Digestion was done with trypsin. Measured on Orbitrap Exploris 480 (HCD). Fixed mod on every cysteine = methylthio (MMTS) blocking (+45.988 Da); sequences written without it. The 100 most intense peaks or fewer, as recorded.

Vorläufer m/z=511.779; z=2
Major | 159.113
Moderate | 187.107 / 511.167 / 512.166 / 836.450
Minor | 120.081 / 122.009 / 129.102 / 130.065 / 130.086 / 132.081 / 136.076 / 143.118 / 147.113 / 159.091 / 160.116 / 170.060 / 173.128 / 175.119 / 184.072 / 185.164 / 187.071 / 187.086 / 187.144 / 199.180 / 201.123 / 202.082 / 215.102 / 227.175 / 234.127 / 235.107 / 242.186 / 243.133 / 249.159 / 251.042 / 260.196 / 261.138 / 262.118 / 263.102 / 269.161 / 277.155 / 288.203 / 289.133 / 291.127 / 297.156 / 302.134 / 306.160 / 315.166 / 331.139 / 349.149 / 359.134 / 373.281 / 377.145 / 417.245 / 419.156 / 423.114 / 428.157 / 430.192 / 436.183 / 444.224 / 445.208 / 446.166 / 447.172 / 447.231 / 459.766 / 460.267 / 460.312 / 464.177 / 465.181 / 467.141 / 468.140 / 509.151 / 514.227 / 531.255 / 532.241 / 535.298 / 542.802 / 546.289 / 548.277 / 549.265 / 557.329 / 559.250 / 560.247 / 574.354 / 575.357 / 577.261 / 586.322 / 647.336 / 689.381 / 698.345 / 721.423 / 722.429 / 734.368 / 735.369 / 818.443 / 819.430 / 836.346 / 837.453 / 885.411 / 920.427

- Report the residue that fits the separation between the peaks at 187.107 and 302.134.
  Delta = 115.027; match: aspartate (D) (residue mass 115.027).

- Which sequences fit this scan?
  1. SVDFNSILK, almost certain, 99%

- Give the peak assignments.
  147.113: y1
260.196: y2
373.281: y3
460.312: y4
574.354: y5
721.423: y6
836.450: y7
187.107: b2
302.134: b3
129.102: y1-H2O
130.086: y1-NH3
242.186: y2-H2O
557.329: y5-NH3
818.443: y7-H2O
819.430: y7-NH3
159.113: a2
173.128: int SI-CO
184.072: int NS-H2O
199.180: int IL-CO
201.123: int SI
202.082: int NS
215.102: int VD
227.175: int IL
235.107: int DF-CO
262.118: int FN
263.102: int DF
297.156: int NSI-H2O
315.166: int NSI
331.139: int FNS-H2O
349.149: int FNS
377.145: int DFN
464.177: int DFNS
120.081: F immonium
160.116: a2 isotope
465.181: int DFNS isotope
575.357: y5 isotope
722.429: y6 isotope
837.453: y7 isotope